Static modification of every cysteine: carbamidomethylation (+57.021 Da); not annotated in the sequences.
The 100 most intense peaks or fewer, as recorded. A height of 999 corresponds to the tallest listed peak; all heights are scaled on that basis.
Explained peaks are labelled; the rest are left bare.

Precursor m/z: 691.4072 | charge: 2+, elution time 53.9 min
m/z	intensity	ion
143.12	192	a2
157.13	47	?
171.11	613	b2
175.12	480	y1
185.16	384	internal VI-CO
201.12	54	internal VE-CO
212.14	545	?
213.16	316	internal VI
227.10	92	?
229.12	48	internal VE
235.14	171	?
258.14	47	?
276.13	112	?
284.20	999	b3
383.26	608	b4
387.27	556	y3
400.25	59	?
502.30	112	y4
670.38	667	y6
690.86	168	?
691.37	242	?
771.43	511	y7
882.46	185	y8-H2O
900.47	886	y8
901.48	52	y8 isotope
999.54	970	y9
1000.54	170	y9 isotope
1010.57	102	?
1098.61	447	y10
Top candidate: AVIVVETPADIVR, 0.99
PTMs: none
Elemental formula: C62H108N16O19
Calculated mass: 1380.7977 Da
Mass error: +1.6 ppm
Matched intensity: 84%
Bonds covered: 9 of 12
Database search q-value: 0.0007
Stretches of unproven order: A1-V2, P8-A9, I11-V12

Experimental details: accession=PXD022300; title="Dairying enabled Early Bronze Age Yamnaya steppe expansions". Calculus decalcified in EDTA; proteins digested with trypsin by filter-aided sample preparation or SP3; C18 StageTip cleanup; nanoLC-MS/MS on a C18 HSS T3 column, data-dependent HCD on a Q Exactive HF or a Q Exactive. The proteins underwent trypsin digestion. Source instrument: Q Exactive HF.